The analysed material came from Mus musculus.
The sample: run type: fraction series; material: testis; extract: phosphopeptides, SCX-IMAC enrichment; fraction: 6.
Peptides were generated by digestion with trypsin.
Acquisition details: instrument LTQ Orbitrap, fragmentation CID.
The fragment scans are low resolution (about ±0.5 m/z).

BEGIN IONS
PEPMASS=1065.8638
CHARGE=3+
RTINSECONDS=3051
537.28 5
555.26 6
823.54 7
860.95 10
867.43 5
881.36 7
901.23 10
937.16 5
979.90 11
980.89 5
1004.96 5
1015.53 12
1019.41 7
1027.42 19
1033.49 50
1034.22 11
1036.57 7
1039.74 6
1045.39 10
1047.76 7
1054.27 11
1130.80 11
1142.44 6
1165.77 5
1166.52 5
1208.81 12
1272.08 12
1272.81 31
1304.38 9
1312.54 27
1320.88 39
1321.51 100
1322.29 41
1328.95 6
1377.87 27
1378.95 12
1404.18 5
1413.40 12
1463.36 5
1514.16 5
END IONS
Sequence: APTTALPQGVVMAAS(ph)PGSLHSPQQLAEEATR (65%); APTTALPQGVVMAASPGSLHS(ph)PQQLAEEATR (15%); APTTALPQGVVMAASPGS(ph)LHSPQQLAEEATR (5%)
The peaks do not settle the modification site.
Source protein: cAMP-responsive element modulator (Crem, P27699)
Protein's organism: Mus musculus
Precursor neutral mass: 3194.570 Da
Assignments (top candidate): 1045.39: y9, 1142.44: y10, 860.95: y16++, 979.90: y18++, 1015.53: y19++, 1130.80: y21++, 1208.81: y23++, 1272.81: y24++, 1321.51: y25++, 881.36: y25+++, 1377.87: y26++, 1413.40: y27++, 555.26: b6, 1328.95: y26-H3PO4++, 1404.18: y27-H2O++, 537.28: b6-H2O, 1312.54: y25-H2O++ or y25-NH3++, 1033.49: prec-H3PO4+++